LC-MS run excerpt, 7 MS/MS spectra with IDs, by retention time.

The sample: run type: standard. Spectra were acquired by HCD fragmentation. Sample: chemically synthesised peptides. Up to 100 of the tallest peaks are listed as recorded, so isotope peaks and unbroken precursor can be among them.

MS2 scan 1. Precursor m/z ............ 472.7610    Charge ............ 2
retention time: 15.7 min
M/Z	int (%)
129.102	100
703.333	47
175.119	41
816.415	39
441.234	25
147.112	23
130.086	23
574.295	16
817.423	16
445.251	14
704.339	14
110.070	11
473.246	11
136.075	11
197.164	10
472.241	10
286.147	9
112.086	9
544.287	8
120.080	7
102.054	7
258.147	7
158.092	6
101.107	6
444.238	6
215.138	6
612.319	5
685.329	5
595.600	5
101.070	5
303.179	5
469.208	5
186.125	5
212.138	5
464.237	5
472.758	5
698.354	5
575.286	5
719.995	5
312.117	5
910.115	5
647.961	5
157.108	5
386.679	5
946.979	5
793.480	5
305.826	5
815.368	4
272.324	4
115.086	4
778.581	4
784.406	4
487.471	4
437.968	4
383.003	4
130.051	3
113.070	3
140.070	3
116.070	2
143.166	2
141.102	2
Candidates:
1. KLEEAAQR, probability 99%
Peaks accounted for: y6 at 703.333 | y1 at 175.119 | y7 at 816.415 | y5 at 574.295 | y7+i at 817.423 | y4 at 445.251 | y6+i at 704.339 | y2-17 at 286.147 | immonium R-17 at 112.086 | immonium E at 102.054 | y1-17 at 158.092 | a1 at 101.107 | y6-18 at 685.329 | immonium Q at 101.070 | y2 at 303.179 | p(2+) at 472.758 | y1-18 at 157.108

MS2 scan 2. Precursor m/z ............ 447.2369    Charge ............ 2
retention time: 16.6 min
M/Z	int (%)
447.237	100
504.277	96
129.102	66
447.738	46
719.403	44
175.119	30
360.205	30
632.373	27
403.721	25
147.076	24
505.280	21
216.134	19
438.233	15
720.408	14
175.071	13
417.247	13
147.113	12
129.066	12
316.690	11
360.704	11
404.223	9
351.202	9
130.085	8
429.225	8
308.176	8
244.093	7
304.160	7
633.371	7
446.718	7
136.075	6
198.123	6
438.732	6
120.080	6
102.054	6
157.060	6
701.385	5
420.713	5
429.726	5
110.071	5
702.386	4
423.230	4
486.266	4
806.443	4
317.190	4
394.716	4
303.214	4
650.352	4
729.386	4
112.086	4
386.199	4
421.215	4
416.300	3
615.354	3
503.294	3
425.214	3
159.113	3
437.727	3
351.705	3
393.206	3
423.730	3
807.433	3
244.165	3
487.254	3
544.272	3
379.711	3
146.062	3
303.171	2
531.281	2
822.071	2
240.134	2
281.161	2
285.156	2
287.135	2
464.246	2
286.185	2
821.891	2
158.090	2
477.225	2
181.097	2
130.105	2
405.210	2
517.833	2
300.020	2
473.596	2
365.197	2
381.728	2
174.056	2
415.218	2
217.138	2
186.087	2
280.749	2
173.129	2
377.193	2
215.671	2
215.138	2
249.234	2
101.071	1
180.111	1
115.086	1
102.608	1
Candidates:
1. SSSKSLER, probability 99%
Peaks accounted for: p(2+) at 447.237 | y4 at 504.277 | p(2+)+i at 447.738 | y6 at 719.403 | y1 at 175.119 | y6(2+) at 360.205 | y5 at 632.373 | y7(2+) at 403.721 | a2 at 147.076 | y4+i at 505.280 | internal SK at 216.134 | p-18(2+) at 438.233 | y6+i at 720.408 | b2 at 175.071 | y3 at 417.247 | y5(2+) at 316.690 | y6(2+)+i at 360.704 | y7(2+)+i at 404.223 | y6-18(2+) at 351.202 | y5-17(2+) at 308.176 | b3-18 at 244.093 | y2 at 304.160 | y5+i at 633.371 | internal SK-18 at 198.123 | p-18(2+)+i at 438.732 | immonium E at 102.054 | b2-18 at 157.060 | y6-18 at 701.385 | y6-18+i at 702.386 | y4-18 at 486.266 | y7 at 806.443 | y5(2+)+i at 317.190 | y7-18(2+) at 394.716 | immonium R-17 at 112.086 | y6-18(2+)+i at 351.705 | y4-17 at 487.254 | y2-17 at 287.135 | y1-17 at 158.090 | b5 at 477.225 | internal SK+i at 217.138

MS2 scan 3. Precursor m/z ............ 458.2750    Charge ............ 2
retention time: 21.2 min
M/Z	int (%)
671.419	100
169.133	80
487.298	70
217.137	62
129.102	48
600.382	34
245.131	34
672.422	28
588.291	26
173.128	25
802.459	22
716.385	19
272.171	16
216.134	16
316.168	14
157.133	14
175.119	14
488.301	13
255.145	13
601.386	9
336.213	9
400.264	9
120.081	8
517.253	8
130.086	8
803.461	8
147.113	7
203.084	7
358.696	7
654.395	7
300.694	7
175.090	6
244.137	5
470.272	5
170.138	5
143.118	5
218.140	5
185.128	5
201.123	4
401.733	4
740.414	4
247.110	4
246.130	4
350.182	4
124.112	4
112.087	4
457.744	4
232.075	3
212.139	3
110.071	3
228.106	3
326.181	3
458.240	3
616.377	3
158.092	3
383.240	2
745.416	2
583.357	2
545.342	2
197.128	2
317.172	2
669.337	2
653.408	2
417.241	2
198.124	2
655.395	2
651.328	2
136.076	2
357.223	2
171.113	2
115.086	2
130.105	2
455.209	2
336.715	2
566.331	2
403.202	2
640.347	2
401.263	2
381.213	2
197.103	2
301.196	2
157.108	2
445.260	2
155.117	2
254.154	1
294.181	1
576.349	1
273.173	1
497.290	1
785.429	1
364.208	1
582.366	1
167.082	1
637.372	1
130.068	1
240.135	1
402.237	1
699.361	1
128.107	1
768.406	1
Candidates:
1. LMAISKPR, probability 99%
Peaks accounted for: y6 at 671.419 | y4 at 487.298 | a2 at 217.137 | y5 at 600.382 | b2 at 245.131 | y6+i at 672.422 | internal IS-28 at 173.128 | y7 at 802.459 | y2 at 272.171 | internal SK at 216.134 | b3 at 316.168 | internal AI-28 at 157.133 | y1 at 175.119 | y4+i at 488.301 | y2-17 at 255.145 | y5+i at 601.386 | y6(2+) at 336.213 | y3 at 400.264 | y7+i at 803.461 | internal MA at 203.084 | y6-17 at 654.395 | y5(2+) at 300.694 | internal MA-28 at 175.090 | y4-17 at 470.272 | a2+i at 218.140 | internal AI at 185.128 | internal IS at 201.123 | y7(2+) at 401.733 | immonium R-17 at 112.087 | y1-17 at 158.092 | y3-17 at 383.240 | y5-17 at 583.357 | b3+i at 317.172 | y6-18 at 653.408 | internal SK-18 at 198.124 | y6-17+i at 655.395 | y6(2+)+i at 336.715 | internal MAIS at 403.202 | y5(2+)+i at 301.196 | y1-18 at 157.108 | y2+i at 273.173 | y7-17 at 785.429 | y5-18 at 582.366 | y7(2+)+i at 402.237

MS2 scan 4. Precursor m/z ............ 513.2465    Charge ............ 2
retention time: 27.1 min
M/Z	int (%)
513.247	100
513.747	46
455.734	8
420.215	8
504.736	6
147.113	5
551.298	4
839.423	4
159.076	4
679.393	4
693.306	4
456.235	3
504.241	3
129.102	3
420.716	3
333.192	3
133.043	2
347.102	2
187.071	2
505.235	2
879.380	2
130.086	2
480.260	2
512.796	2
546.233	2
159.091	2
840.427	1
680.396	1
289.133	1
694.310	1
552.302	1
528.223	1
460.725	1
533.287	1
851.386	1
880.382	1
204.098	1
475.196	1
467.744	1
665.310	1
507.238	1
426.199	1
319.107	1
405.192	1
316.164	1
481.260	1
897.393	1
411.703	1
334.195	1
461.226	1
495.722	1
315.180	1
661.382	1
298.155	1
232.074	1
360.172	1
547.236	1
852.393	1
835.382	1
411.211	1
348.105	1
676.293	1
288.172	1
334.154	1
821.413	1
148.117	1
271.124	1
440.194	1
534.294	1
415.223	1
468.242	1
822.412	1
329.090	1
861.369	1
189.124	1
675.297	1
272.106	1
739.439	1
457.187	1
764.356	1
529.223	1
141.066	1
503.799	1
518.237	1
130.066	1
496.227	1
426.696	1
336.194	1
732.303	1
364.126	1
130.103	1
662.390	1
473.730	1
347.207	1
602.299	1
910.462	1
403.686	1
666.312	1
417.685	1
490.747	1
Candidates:
1. DAC[Carbamidomethyl]KAFWK, probability 99%
Peaks accounted for: p(2+) at 513.247 | p(2+)+i at 513.747 | y7(2+) at 455.734 | y6(2+) at 420.215 | p-17(2+) at 504.736 | y1 at 147.113 | y4 at 551.298 | y6 at 839.423 | a2 at 159.076 | y5 at 679.393 | b6 at 693.306 | y7(2+)+i at 456.235 | p-18(2+) at 504.241 | y1-18 at 129.102 | y6(2+)+i at 420.716 | y2 at 333.192 | immonium C(cam) at 133.043 | b3 at 347.102 | b2 at 187.071 | p-17(2+)+i at 505.235 | b7 at 879.380 | y1-17 at 130.086 | y3 at 480.260 | b5 at 546.233 | immonium W at 159.091 | y6+i at 840.427 | y5+i at 680.396 | internal C[Carbamidomethyl]K at 289.133 | b6+i at 694.310 | y4+i at 552.302 | b5-18 at 528.223 | y4-18 at 533.287 | a7 at 851.386 | b7+i at 880.382 | b4 at 475.196 | a6 at 665.310 | internal C[Carbamidomethyl]KAF at 507.238 | a3 at 319.107 | internal AFW at 405.192 | y2-17 at 316.164 | y3+i at 481.260 | y6-17(2+) at 411.703 | y2+i at 334.195 | y2-18 at 315.180 | internal AC[Carbamidomethyl] at 232.074 | internal AC[Carbamidomethyl]K at 360.172 | b5+i at 547.236 | a7+i at 852.393 | b3+i at 348.105 | internal FW at 334.154 | y1+i at 148.117 | b7(2+) at 440.194 | y4-18+i at 534.294 | b3-18 at 329.090 | b7-18 at 861.369 | b6-18 at 675.297 | b4-18 at 457.187 | b5-18+i at 529.223 | a5 at 518.237 | internal KAF at 347.207 | y7 at 910.462 | a6+i at 666.312

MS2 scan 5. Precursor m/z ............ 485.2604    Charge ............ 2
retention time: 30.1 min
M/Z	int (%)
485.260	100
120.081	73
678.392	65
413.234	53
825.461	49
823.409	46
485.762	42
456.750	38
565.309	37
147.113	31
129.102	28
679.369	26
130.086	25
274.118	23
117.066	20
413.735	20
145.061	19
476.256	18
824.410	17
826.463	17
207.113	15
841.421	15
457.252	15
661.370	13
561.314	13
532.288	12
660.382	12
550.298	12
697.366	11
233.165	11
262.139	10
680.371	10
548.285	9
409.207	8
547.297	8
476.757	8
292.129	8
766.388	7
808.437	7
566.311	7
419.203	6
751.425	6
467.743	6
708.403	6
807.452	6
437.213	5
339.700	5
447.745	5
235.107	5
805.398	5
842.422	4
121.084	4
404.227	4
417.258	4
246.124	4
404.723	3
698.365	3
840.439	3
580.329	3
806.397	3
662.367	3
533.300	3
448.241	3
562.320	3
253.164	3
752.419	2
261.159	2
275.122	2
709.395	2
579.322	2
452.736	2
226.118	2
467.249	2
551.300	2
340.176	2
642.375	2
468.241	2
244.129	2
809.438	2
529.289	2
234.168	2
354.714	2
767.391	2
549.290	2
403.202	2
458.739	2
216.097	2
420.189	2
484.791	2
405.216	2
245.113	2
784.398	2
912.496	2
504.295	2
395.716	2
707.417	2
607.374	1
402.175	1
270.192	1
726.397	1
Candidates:
1. GSFIRFDK, probability 99%
Peaks accounted for: p(2+) at 485.260 | immonium F at 120.081 | y5 at 678.392 | y6(2+) at 413.234 | y6 at 825.461 | b7 at 823.409 | p(2+)+i at 485.762 | y7(2+) at 456.750 | y4 at 565.309 | y1 at 147.113 | y1-18 at 129.102 | y1-17 at 130.086 | b3-18 at 274.118 | a2 at 117.066 | y6(2+)+i at 413.735 | b2 at 145.061 | p-18(2+) at 476.256 | b7+i at 824.410 | y6+i at 826.463 | internal SF-28 at 207.113 | y7(2+)+i at 457.252 | y5-17 at 661.370 | b5 at 561.314 | internal IRFD at 532.288 | y5-18 at 660.382 | internal FI-28 at 233.165 | y2 at 262.139 | y4-17 at 548.285 | y3 at 409.207 | y4-18 at 547.297 | p-18(2+)+i at 476.757 | b3 at 292.129 | y6-17 at 808.437 | y4+i at 566.311 | internal RFD at 419.203 | y6-18 at 807.452 | y5(2+) at 339.700 | y7-18(2+) at 447.745 | internal SF at 235.107 | b7-18 at 805.398 | immonium F+i at 121.084 | y6-18(2+) at 404.227 | internal FIR at 417.258 | y6-17(2+) at 404.723 | b7-18+i at 806.397 | y5-17+i at 662.367 | y7-17(2+) at 448.241 | b5+i at 562.320 | internal FI at 261.159 | b3-18+i at 275.122 | y2-18 at 244.129 | y6-17+i at 809.438 | internal FI-28+i at 234.168 | y4-17+i at 549.290 | b7-18(2+) at 403.202 | b4 at 405.216 | y2-17 at 245.113 | y7 at 912.496 | internal SFIR at 504.295 | internal IR at 270.192

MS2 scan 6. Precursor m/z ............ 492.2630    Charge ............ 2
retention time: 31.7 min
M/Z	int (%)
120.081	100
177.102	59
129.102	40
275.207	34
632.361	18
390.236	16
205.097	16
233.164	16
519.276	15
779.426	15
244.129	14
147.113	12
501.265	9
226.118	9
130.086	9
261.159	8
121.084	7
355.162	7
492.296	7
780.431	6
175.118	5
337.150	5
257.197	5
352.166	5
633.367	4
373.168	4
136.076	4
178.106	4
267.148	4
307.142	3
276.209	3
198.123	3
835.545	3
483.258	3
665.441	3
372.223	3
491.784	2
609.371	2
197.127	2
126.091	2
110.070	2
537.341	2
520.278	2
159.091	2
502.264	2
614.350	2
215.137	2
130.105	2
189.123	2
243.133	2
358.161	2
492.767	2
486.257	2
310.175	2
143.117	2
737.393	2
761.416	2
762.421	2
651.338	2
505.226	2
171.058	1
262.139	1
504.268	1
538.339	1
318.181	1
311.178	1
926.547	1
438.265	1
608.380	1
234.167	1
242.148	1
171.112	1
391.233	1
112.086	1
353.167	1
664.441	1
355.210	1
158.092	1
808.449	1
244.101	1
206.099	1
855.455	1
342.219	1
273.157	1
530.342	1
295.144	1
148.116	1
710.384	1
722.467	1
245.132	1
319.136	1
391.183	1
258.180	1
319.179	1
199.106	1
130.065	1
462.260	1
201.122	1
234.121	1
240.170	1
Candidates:
1. GFFLEDKK, probability 99%
Peaks accounted for: immonium F at 120.081 | a2 at 177.102 | y1-18 at 129.102 | y2 at 275.207 | y5 at 632.361 | y3 at 390.236 | b2 at 205.097 | internal FL-28 at 233.164 | y4 at 519.276 | y6 at 779.426 | internal DK at 244.129 | y1 at 147.113 | y4-18 at 501.265 | y1-17 at 130.086 | internal FL at 261.159 | immonium F+i at 121.084 | y6+i at 780.431 | y2-18 at 257.197 | b3 at 352.166 | y5+i at 633.367 | a2+i at 178.106 | internal FF-28 at 267.148 | y2+i at 276.209 | p-18(2+) at 483.258 | y3-18 at 372.223 | y4+i at 520.278 | y4-18+i at 502.264 | y5-18 at 614.350 | internal LE-28 at 215.137 | y1-18+i at 130.105 | internal LE at 243.133 | internal LED at 358.161 | internal LEDK at 486.257 | y6-18 at 761.416 | y6-18+i at 762.421 | internal FLED at 505.226 | internal FL-28+i at 234.167 | b3+i at 353.167 | b2+i at 206.099 | internal FF at 295.144 | y1+i at 148.116 | internal DK+i at 245.132 | y2-17 at 258.180

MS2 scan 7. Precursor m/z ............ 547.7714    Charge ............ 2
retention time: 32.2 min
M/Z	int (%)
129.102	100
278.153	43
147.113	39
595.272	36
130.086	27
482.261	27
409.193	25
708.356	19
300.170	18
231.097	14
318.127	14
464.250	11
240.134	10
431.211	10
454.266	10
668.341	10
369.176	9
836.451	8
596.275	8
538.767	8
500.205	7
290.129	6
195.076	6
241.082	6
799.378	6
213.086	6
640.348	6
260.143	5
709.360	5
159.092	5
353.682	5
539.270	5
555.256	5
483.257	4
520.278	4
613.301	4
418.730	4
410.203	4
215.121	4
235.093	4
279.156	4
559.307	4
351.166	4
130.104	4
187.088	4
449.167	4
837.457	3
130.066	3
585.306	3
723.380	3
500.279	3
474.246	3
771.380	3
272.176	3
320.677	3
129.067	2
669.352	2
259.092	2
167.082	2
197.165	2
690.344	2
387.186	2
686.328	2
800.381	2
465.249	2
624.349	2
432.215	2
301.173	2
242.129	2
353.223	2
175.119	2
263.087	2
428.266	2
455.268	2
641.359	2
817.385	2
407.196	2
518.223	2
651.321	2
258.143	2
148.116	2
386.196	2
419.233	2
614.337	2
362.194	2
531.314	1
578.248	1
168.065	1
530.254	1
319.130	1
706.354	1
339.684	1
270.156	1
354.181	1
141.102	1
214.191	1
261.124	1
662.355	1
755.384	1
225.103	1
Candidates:
1. EEKIWMMK, probability 99%
Peaks accounted for: y1-18 at 129.102 | y2 at 278.153 | y1 at 147.113 | y4 at 595.272 | y1-17 at 130.086 | b4-18 at 482.261 | y3 at 409.193 | y5 at 708.356 | internal IW at 300.170 | a2 at 231.097 | internal WM at 318.127 | internal EK-18 at 240.134 | internal IWM at 431.211 | b5-18 at 668.341 | b3-18 at 369.176 | y6 at 836.451 | y4+i at 596.275 | p-18(2+) at 538.767 | internal WM-28 at 290.129 | b2-18 at 241.082 | b6-18 at 799.378 | y2-18 at 260.143 | y5+i at 709.360 | immonium W at 159.092 | p-18(2+)+i at 539.270 | y6(2+) at 418.730 | internal MM-28 at 235.093 | y2+i at 279.156 | internal KIWM at 559.307 | y1-18+i at 130.104 | internal WMM at 449.167 | y6+i at 837.457 | y7-18(2+) at 474.246 | internal IW-28 at 272.176 | b2 at 259.092 | b3 at 387.186 | b6-18+i at 800.381 | internal IWM+i at 432.215 | internal IW+i at 301.173 | b4-17(2+) at 242.129 | internal MM at 263.087 | internal KIW at 428.266 | b6 at 817.385 | internal EK at 258.143 | y1+i at 148.116 | y6(2+)+i at 419.233 | y4-17 at 578.248 | internal WM+i at 319.130 | y2-17 at 261.124